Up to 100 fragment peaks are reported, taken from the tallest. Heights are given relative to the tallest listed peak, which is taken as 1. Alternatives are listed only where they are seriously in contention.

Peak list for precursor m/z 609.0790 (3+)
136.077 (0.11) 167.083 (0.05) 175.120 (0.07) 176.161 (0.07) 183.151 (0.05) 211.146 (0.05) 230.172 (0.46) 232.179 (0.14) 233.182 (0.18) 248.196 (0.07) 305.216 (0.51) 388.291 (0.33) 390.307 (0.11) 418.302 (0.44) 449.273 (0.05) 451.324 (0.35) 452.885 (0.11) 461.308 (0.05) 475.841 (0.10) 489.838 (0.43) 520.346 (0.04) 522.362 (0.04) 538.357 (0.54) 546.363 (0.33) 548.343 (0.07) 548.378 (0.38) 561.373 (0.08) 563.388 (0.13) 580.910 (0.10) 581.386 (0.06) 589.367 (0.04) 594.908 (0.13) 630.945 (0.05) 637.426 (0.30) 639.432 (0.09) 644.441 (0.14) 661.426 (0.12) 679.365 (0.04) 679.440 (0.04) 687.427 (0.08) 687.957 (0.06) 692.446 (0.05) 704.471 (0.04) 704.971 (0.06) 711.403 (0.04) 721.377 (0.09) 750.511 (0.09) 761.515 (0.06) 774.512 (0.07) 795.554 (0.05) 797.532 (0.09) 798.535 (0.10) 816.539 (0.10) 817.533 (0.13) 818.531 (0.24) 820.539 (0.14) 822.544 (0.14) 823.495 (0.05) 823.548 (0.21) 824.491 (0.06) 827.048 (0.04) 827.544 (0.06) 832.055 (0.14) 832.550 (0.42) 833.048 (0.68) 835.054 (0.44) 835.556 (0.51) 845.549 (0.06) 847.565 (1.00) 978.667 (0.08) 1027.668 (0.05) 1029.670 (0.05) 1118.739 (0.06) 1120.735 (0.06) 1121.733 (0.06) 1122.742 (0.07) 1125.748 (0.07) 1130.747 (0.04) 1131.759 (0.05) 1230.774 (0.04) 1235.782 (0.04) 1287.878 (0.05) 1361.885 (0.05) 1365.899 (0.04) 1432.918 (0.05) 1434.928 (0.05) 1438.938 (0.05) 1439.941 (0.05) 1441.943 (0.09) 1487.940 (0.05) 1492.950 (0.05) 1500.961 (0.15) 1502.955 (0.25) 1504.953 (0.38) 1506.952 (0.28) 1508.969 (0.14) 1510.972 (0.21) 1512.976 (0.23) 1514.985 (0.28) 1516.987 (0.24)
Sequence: [+304.2071]-LQK[+304.2071]PLVSK[+304.2071] (very high)
Modified residues: a TMTpro tag on the N-terminus, a TMTpro tag on K3 and a TMTpro tag on K8
Molecular formula: C66[13C]21H152N14[15N]6O20
Calculated mass: 1824.2018 Da
Error: +7.3 ppm
Intensity explained: 31%
Bond coverage: 7 of 7
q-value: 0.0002
Protein's organism: Mus musculus
Precursor neutral mass: 1824.215 Da
Residues the ladder does not order: none
Peak labels: 305.216 (intact tag), 390.307 (a1), 418.302 (b1), 451.324 (y1), 489.838 (b3++), 520.346 (y2-H2O), 538.357 (y2), 546.363 (b2), 594.908 (b5++), 637.426 (y3), 644.441 (b6++), 679.440 (b7-NH3++), 687.957 (b7++), 704.471 (y7++), 704.971 (y7++ iso1), 750.511 (y4), 847.565 (y5), 978.667 (b3), 1287.878 (b6)
Another precursor seems to contribute: [+304.2071]-GSVLLAK[+304.2071]PK[+304.2071], charge 3, m/z 609.08; its peaks: 449.273 (b2), 548.343 (b3), 548.378 (y2), 661.426 (b4), 774.512 (b5), 845.549 (b6)

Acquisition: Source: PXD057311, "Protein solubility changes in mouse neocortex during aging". This one is from Mus musculus. Proteins were digested with trypsin. Which instrument and fragmentation? Orbitrap Exploris 480 and HCD.